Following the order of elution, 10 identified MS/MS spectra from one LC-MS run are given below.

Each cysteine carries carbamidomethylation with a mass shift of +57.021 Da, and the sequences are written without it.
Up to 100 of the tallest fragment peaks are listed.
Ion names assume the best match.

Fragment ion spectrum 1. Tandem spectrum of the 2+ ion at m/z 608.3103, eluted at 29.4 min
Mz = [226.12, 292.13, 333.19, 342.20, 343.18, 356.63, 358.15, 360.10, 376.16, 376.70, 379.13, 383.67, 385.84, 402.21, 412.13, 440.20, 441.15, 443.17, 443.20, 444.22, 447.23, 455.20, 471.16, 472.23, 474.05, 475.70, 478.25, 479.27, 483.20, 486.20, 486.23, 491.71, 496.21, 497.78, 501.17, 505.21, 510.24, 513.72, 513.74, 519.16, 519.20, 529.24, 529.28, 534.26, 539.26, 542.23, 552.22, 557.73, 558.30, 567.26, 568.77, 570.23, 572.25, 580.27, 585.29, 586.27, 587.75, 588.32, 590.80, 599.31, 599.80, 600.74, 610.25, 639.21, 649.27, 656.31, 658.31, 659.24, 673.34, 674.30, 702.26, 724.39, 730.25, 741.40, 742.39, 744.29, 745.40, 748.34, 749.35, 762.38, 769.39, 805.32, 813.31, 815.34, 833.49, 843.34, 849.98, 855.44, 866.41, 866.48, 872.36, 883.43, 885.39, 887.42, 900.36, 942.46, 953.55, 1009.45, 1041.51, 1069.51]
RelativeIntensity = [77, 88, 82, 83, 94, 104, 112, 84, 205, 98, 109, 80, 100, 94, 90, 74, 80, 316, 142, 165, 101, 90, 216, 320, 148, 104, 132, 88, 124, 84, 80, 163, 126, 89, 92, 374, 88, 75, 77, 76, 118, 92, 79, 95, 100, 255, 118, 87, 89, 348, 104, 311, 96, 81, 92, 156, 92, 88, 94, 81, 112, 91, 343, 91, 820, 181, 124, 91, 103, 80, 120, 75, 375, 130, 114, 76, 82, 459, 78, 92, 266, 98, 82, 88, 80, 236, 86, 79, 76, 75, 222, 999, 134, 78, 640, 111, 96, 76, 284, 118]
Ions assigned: 333.19 -> y2 +WK, 447.23 -> y3 +N, 343.18 -> b2 +RW, 472.23 -> b3 +E, 656.31 -> b5 +PS, 769.39 -> b6 +L, 883.43 -> b7 +N, 1069.51 -> b8 +W, 855.44 -> y7-H2O, 1041.51 -> y8-H2O, 455.20 -> b3-NH3, 866.41 -> b7-NH3, 444.22 -> a3, 741.40 -> a6, 599.31 -> p-H2O++, 599.80 -> p-NH3++
Best hit: RWEPSLNWK
Chance of being right: 95%

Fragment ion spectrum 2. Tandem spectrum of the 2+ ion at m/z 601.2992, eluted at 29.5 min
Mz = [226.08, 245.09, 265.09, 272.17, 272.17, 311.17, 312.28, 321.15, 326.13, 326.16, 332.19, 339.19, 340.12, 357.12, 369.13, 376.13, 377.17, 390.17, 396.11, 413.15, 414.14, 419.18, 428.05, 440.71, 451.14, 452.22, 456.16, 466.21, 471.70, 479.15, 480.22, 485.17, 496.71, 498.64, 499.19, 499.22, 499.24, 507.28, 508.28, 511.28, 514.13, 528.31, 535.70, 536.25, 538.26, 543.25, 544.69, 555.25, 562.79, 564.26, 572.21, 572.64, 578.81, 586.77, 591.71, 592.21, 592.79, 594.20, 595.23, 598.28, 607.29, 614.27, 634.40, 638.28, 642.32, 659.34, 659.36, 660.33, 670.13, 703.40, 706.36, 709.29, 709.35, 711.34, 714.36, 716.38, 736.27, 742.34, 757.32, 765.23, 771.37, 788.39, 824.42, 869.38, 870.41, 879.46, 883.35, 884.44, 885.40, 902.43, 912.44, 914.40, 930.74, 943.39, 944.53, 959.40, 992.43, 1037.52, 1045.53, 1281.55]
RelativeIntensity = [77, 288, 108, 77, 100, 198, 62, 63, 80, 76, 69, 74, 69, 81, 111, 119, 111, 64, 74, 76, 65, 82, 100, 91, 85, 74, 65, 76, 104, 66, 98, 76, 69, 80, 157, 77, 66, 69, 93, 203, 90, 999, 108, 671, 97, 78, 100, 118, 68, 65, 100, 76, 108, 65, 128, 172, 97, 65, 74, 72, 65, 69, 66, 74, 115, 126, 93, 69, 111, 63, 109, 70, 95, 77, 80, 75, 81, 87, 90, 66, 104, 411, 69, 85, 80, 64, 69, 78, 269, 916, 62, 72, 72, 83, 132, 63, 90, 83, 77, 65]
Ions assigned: 332.19 -> y3 +NAK, 528.31 -> y5 +PV, 659.34 -> y6 +M, 788.39 -> y7 +E, 902.43 -> y8 +N, 543.25 -> b4, 870.41 -> b7 +MPV, 511.28 -> y5-NH3, 642.32 -> y6-NH3, 771.37 -> y7-NH3, 885.40 -> y8-NH3, 536.25 -> y9-NH3++, 272.17 -> a2, 592.79 -> p-NH3++
Best hit: LWNEMPVNAK
Chance of being right: 99%

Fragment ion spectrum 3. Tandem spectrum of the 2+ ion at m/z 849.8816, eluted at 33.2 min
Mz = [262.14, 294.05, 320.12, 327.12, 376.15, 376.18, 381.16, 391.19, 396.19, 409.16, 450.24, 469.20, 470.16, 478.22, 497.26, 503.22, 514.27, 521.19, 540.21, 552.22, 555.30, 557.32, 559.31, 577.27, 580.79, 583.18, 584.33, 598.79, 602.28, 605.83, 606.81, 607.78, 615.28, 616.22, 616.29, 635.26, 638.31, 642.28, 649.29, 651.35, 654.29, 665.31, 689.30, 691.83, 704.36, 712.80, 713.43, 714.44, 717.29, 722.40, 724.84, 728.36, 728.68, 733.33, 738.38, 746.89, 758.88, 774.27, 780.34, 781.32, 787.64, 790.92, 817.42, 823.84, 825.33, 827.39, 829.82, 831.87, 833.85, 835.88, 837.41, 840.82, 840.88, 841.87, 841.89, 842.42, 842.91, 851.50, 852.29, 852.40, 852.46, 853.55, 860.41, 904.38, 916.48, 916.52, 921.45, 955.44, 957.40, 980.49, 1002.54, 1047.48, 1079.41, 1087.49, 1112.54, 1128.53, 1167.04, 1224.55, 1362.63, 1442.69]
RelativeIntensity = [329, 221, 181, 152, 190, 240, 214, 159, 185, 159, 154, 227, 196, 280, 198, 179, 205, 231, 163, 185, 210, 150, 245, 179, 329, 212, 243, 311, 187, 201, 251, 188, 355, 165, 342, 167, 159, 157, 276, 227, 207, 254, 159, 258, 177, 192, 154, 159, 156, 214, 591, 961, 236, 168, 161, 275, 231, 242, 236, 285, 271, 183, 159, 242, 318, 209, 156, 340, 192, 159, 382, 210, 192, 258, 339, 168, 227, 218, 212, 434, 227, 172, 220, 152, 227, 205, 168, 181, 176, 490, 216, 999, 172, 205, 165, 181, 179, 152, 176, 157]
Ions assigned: 391.19 -> y3 +TDR, 478.22 -> y4 +S, 615.28 -> y5 +H, 728.36 -> y6 +L, 1047.48 -> y9 +GDF, 580.79 -> y10++ +I, 724.84 -> y13++ +SSN, 320.12 -> b3-H2O, 521.19 -> b5-H2O, 635.26 -> b6-NH3, 602.28 -> b11-H2O++, 840.88 -> p-H2O++
Best hit: YSSSNIGDFLHSTDR
Chance of being right: 99%

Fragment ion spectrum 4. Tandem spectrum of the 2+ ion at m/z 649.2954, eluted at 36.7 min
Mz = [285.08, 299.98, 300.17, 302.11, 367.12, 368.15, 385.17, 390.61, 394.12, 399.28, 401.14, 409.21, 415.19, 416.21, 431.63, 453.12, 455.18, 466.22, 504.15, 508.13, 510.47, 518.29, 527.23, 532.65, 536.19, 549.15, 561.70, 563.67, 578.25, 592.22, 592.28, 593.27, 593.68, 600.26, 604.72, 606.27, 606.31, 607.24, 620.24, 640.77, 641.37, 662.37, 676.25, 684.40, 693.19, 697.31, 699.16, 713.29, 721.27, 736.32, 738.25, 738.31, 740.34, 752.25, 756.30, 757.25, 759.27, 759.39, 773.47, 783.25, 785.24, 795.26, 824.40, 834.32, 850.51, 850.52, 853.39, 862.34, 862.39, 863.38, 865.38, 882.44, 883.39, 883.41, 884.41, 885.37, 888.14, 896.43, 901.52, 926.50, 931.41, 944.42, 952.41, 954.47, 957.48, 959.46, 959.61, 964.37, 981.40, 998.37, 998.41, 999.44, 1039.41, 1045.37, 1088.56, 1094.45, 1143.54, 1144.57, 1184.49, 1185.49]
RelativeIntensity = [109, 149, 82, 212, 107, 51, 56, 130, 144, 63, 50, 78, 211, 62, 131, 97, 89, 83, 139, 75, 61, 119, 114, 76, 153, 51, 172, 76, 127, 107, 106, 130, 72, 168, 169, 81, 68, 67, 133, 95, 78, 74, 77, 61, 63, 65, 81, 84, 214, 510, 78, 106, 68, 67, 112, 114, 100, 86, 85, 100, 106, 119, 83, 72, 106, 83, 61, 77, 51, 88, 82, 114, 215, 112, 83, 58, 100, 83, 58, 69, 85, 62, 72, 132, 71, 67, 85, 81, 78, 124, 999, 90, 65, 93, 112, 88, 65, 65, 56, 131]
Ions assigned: 592.28 -> y5, 736.32 -> y7 +GS, 883.39 -> y8 +F, 998.41 -> y9 +D, 1184.49 -> y10 +W, 300.17 -> b2 +IW, 415.19 -> b3 +D, 865.38 -> y8-H2O, 981.40 -> y9-NH3, 640.77 -> p-NH3++
Best hit: IWDFGSGQEMK
Chance of being right: 99%

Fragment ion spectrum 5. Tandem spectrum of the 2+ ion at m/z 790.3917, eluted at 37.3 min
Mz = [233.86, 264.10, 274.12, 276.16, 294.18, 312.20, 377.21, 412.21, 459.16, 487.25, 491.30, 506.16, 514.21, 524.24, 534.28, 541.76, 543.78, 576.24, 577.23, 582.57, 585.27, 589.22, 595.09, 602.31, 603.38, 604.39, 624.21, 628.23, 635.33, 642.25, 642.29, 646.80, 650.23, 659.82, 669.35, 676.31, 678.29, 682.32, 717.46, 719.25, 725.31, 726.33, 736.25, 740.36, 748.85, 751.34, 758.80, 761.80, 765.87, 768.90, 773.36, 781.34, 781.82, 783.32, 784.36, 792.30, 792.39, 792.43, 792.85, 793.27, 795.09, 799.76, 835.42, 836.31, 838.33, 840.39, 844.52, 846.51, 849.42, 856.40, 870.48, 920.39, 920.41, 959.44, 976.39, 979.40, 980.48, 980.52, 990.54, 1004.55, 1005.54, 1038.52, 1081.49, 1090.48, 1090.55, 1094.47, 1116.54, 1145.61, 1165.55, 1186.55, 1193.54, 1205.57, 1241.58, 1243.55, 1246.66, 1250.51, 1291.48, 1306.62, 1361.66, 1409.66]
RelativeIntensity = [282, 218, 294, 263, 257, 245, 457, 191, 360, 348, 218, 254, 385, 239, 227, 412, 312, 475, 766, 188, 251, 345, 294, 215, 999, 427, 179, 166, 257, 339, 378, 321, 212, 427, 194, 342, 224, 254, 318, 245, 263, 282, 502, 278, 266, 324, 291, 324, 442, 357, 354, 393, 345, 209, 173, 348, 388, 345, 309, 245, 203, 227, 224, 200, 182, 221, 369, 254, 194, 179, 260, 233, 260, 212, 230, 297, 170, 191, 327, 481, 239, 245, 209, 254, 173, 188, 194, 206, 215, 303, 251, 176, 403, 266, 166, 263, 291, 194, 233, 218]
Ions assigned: 276.16 -> y2 +TR, 377.21 -> y3 +T, 603.38 -> y5 +LL, 844.52 -> y7 +QI, 1004.55 -> y8 +C, 1246.66 -> y10 +NQ, 1361.66 -> y11 +D, 576.24 -> b5, 736.25 -> b6 +C, 1090.48 -> b9 +QIL, 719.25 -> b6-NH3, 1186.55 -> b10-NH3
Best hit: AFDNQCQILLTTR
Chance of being right: 90%

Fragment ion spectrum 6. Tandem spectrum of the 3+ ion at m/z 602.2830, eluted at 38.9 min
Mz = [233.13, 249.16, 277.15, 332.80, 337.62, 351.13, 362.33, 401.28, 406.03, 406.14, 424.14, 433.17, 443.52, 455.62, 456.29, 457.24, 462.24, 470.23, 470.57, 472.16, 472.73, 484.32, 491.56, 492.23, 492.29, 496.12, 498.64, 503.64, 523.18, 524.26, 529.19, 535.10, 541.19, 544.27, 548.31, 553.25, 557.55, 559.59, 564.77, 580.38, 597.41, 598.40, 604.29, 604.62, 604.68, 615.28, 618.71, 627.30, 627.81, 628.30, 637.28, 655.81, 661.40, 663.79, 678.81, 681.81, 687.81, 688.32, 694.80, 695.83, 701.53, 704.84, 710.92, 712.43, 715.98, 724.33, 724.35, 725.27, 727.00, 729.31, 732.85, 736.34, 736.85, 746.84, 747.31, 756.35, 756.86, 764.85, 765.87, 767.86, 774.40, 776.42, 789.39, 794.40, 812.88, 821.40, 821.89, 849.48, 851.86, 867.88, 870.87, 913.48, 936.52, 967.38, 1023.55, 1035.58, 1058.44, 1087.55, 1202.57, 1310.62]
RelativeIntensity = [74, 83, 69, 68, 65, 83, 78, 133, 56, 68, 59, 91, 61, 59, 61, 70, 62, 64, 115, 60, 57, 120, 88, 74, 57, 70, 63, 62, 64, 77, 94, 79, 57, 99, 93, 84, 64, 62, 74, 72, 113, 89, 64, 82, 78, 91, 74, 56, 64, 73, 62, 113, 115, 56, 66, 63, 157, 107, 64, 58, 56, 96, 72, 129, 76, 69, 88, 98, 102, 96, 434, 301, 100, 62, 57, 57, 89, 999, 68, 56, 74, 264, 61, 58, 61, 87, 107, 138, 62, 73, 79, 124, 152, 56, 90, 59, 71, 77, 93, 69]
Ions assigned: 401.28 -> y3 +LLR, 548.31 -> y4 +M(ox), 661.40 -> y5 +L, 776.42 -> y6 +D, 913.48 -> y7 +H, 457.24 -> y7++, 1087.55 -> y9 +SS, 544.27 -> y9++, 1202.57 -> y10 +D, 687.81 -> y12++ +GD, 736.34 -> y13++ +P, 764.85 -> y14++ +G, 821.40 -> y15++ +L, 277.15 -> b2 +YL, 484.32 -> y4-CH4SO, 597.41 -> y5-CH4SO, 849.48 -> y7-CH4SO, 936.52 -> y8-CH4SO, 1023.55 -> y9-CH4SO, 1310.62 -> y12-CH4SO, 655.81 -> y12-CH4SO++, 678.81 -> y12-H2O++, 732.85 -> y14-CH4SO++, 789.39 -> y15-CH4SO++, 812.88 -> y15-NH3++, 470.23 -> b5-H2O, 249.16 -> a2, 472.16 -> int. PGDDS, 821.89 -> y15++ M+1
Best hit: YLGPGDDSSHDLM(ox)LLR
Chance of being right: 99%

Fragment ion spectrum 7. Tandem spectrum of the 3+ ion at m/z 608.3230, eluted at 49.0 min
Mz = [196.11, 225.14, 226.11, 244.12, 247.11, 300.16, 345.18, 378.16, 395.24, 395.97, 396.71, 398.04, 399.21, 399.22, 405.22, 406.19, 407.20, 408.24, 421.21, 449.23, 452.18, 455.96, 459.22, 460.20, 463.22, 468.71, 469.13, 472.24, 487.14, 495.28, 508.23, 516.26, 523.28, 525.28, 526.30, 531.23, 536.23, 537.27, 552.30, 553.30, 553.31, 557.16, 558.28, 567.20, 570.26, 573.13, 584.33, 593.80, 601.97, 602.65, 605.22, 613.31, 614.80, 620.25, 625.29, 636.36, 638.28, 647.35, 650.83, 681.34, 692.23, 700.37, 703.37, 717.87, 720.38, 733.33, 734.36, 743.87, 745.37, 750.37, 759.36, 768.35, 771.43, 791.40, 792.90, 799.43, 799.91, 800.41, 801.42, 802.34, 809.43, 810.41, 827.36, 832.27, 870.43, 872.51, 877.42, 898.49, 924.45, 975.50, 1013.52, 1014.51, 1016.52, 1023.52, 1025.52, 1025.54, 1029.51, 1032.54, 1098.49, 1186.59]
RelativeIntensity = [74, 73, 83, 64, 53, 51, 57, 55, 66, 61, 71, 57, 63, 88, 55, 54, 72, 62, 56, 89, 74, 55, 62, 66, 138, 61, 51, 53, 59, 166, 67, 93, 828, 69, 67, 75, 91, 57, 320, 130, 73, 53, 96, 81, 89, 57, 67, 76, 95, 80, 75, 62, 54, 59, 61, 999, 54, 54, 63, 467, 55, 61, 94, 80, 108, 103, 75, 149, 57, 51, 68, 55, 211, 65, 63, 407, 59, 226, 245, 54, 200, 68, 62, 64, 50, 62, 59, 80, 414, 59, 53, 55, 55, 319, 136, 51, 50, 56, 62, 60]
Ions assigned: 552.30 -> y4, 681.34 -> y5 +E, 809.43 -> y6 +K, 405.22 -> y6++, 924.45 -> y7 +D, 1023.52 -> y8 +V, 1186.59 -> y9 +Y, 593.80 -> y9++, 799.91 -> y13++, 800.41 -> b7, 1014.51 -> b9 +VD, 717.87 -> b12++ +KEY, 396.71 -> y6-NH3++, 734.36 -> y12-H2O++, 791.40 -> y13-NH3++, 602.65 -> p-NH3+++, 300.16 -> int. LGE, 378.16 -> int. YVD, 406.19 -> int. ELY, 421.21 -> int. KEY, 472.24 -> int. VDKE, 536.23 -> int. DKEY
Best hit: (pyro)-QLLGELYVDKEYLEK
Chance of being right: 90%

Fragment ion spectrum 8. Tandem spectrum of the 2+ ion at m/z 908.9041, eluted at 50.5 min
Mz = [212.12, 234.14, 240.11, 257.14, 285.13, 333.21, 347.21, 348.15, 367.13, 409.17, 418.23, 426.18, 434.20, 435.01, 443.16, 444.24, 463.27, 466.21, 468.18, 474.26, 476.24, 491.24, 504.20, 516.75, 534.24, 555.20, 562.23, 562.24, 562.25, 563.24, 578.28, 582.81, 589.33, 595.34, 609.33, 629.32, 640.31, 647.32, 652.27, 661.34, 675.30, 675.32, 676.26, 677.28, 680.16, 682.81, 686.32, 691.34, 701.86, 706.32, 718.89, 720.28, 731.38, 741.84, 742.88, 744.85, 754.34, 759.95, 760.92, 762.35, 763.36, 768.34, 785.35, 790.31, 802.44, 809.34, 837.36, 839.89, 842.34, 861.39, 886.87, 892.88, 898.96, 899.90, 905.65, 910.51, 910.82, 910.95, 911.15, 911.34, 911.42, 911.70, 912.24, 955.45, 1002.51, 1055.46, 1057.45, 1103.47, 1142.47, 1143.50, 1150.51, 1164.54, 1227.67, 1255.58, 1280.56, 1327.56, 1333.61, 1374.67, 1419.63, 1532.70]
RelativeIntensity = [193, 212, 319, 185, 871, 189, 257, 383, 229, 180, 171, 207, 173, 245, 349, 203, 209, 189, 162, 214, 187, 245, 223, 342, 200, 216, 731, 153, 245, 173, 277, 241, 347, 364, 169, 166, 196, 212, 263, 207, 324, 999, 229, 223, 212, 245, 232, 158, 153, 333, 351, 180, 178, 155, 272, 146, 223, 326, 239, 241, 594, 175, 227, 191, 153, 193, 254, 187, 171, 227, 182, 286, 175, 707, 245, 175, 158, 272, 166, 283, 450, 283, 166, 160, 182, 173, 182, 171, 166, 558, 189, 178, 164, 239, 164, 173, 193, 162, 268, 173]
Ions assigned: 234.14 -> y2 +SK, 333.21 -> y3 +V, 837.36 -> y7, 1055.46 -> y9 +FA, 1255.58 -> y11 +LS, 1532.70 -> y13 +NY, 285.13 -> b2 +HF, 562.24 -> b4 +NY, 675.32 -> b5 +L, 762.35 -> b6 +S, 444.24 -> y4-H2O, 563.24 -> y10-NH3++, 257.14 -> a2, 647.32 -> a5, 899.90 -> p-H2O++
Best hit: HFNYLSFAEMDEVSK
Chance of being right: 90%

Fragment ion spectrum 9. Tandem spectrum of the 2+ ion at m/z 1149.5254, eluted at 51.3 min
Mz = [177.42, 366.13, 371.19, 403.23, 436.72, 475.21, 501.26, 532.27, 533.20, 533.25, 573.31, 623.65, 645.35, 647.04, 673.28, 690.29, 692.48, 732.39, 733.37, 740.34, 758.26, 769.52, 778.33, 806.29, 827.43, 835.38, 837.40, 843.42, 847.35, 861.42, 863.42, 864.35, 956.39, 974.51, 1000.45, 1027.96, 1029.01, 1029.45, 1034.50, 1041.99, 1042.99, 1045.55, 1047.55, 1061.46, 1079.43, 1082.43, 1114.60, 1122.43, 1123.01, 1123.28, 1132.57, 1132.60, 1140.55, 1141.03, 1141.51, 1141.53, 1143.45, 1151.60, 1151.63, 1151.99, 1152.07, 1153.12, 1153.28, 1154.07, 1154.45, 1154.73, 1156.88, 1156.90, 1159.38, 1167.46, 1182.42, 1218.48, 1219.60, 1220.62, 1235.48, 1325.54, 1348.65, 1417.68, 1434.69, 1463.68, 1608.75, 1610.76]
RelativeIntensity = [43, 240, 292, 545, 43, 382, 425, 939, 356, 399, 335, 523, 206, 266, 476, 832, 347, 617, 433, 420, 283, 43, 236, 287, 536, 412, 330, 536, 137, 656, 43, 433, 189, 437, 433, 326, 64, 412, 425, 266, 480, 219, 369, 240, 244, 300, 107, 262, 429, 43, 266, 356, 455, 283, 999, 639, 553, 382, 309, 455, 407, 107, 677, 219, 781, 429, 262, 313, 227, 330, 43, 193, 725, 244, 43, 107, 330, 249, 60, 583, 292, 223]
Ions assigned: 403.23 -> y3 +EVR, 532.27 -> y4 +E, 645.35 -> y5 +L, 732.39 -> y6 +S, 861.42 -> y7 +E, 974.51 -> y8 +L, 1045.55 -> y9 +A, 1132.60 -> y10 +S, 1219.60 -> y11 +S, 1434.69 -> y13 +SQ, 1608.75 -> y15 +SS, 690.29 -> b6, 864.35 -> b8 +SS, 1079.43 -> b10 +SQ, 843.42 -> y7-H2O, 1417.68 -> y13-NH3, 673.28 -> b6-NH3, 847.35 -> b8-NH3, 1061.46 -> b10-H2O, 1235.48 -> b12-H2O, 1141.03 -> p-NH3++, 1141.53 -> p-NH3++ M+1
Best hit: MIGQMESSSQSSALESLEEVR
Chance of being right: 99%

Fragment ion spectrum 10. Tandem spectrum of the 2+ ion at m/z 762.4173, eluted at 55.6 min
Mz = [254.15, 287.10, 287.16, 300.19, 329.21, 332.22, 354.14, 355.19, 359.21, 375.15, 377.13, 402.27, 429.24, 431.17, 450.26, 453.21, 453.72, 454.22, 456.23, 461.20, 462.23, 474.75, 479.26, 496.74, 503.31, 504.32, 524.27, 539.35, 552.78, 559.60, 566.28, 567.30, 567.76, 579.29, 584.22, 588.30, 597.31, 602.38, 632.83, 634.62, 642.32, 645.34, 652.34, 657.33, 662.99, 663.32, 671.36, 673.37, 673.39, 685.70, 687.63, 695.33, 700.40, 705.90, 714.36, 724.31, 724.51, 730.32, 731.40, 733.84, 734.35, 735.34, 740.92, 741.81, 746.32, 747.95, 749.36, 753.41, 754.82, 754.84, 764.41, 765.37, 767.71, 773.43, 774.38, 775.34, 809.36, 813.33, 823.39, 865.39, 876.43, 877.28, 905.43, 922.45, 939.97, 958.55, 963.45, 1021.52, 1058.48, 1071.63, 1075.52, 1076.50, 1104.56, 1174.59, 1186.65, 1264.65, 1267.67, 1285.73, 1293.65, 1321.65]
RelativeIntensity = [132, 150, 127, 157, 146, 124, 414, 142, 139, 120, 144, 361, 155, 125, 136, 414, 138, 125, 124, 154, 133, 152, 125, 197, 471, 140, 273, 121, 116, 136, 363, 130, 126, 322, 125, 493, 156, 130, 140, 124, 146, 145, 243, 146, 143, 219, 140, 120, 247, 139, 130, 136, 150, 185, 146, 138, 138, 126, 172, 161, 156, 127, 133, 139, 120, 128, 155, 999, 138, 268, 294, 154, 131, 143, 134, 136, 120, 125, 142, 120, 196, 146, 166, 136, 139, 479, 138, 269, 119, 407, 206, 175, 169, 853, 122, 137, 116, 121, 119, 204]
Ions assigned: 402.27 -> y4, 503.31 -> y5 +T, 602.38 -> y6 +V, 958.55 -> y9 +NEI, 1071.63 -> y10 +L, 1285.73 -> y12 +DV, 354.14 -> b3 +HTD, 453.21 -> b4 +V, 566.28 -> b5 +L, 922.45 -> b8 +NEI, 1021.52 -> b9 +V, 597.31 -> b11++ +TA, 1264.65 -> b12 +A, 632.83 -> b12++, 663.32 -> b6-NH3, 905.43 -> b8-NH3, 1104.56 -> b10-H2O, 552.78 -> b10-H2O++, 588.30 -> b11-H2O++, 753.41 -> p-H2O++
Best hit: HTDVLNEIVTAAIK
Chance of being right: 99%

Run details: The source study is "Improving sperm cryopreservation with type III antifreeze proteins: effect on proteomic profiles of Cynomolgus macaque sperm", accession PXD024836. Experimental condition: organism: Macaca fascicularis; material: sperm. Proteins were proteolysed with trypsin. Spectra were acquired on timsTOF Pro.